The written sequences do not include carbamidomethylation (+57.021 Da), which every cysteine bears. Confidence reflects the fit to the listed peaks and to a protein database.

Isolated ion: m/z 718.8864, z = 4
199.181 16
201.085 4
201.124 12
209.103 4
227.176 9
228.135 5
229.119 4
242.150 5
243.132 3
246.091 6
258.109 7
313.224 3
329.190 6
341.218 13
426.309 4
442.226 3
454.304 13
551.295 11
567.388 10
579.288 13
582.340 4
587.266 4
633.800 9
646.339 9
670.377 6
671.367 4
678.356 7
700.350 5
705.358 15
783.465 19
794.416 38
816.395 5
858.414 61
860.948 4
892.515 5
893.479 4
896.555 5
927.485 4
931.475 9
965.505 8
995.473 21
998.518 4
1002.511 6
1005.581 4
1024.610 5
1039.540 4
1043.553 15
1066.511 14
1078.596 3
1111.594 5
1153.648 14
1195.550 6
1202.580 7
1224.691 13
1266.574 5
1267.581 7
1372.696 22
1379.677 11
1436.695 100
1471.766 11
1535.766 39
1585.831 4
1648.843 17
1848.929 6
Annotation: 199.181 a2, 201.085 int EA, 201.124 int DL-CO, 209.103 int AH, 227.176 b2, 228.135 int IGG, 229.119 int DL, 242.150 int LQ, 258.109 int QE, 313.224 a4, 329.190 y3, 341.218 b4, 426.309 a5, 454.304 b5, 567.388 b6, 582.340 y6-CH4SO, 633.800 y12 2+, 646.339 y6, 783.465 b8, 794.416 y8-CH4SO, 858.414 y8, 896.555 b9, 931.475 y9-CH4SO, 995.473 y9, 1002.511 y10-CH4SO, 1024.610 b10, 1066.511 y10, 1153.648 b11, 1195.550 y11, 1224.691 b12, 1372.696 y14-CH4SO, 1379.677 y13, 1436.695 y14, 1471.766 y15-CH4SO, 1535.766 y15, 1648.843 y16, 1848.929 y18
Sequences that fit:
  IIGGLITDLQEALVGLAEAHPDVAM[Oxidation]PGR (0.99)
PTMs: oxidation on M25
Molecular formula: C126H210N34O40S
Monoisotopic mass: 2871.5164 Da
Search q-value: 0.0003
Observed mass: 2871.516 Da
Residues whose order the peaks leave open: T7-D8, P21-D22, V23-M25, P26-R28

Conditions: Material from Streptomyces rimosus subsp. rimosus was analysed. Experimental condition: material: cells. The proteins were cleaved with trypsin. MS instrument: Q Exactive HF. Where isotope peaks gave a fragment's charge, it was converted to its singly charged m/z.